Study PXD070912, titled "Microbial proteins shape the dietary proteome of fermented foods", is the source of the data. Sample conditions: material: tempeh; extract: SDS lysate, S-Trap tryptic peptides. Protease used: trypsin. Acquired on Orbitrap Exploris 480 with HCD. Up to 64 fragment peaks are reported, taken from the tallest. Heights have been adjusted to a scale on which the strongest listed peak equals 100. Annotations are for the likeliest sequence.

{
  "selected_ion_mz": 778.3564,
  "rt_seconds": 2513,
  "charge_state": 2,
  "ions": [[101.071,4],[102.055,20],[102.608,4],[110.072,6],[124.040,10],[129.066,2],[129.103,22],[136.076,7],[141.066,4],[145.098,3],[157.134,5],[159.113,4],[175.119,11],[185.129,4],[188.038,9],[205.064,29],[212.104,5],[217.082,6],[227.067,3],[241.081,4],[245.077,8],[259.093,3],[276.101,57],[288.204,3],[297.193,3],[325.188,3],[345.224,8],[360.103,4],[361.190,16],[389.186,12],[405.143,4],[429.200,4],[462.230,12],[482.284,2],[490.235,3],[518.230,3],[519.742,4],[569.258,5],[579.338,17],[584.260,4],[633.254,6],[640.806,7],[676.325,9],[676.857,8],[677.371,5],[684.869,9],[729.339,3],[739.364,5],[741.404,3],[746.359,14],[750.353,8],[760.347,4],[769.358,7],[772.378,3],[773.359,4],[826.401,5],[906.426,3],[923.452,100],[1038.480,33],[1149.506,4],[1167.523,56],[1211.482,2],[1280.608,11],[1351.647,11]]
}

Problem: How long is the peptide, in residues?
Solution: The peptide is 14 residues long.

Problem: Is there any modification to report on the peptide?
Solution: Yes, it is modified: oxidation on M2 and carbamidomethylation on C9.

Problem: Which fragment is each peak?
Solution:
175.119 → y1 +R
288.204 → y2 +I
345.224 → y3 +G
482.284 → y4 +H
579.338 → y5 +P
739.364 → y6 +C(cam)
826.401 → y7 +S
923.452 → y8 +P
462.230 → y8²⁺
1038.480 → y9 +D
519.742 → y9²⁺
1167.523 → y10 +E
584.260 → y10²⁺
1280.608 → y11 +I
640.806 → y11²⁺
1351.647 → y12 +A
676.325 → y12²⁺
205.064 → b2 +GM(ox)
276.101 → b3 +A
389.186 → b4 +I
518.230 → b5 +E
633.254 → b6 +D
1211.482 → b11
906.426 → y8-NH3
1149.506 → y10-H2O
141.066 → b2-CH4SO
212.104 → b3-CH4SO
325.188 → b4-CH4SO
569.258 → b6-CH4SO
361.190 → a4
490.235 → a5
746.359 → parent-CH4SO²⁺
157.134 → internal-AI-CO
185.129 → internal-AI
217.082 → internal-ED-CO
227.067 → internal-ED-H2O
245.077 → internal-ED
429.200 → internal-AIED
102.055 → immonium E
110.072 → immonium H

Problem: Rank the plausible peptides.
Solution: GM(ox)AIEDPSC(cam)PHGIR
ID confidence: confident, 99%

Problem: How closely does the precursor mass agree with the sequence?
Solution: Referenced to the computed m/z of 778.3532, the error is +4.1 ppm.

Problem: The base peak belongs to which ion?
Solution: m/z: 923.452 | Ion: y8 | Description: the last 8 residues (PSCPHGIR), charge 1+

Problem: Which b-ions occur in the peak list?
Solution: b2, b3, b4, b5, b6 and b11.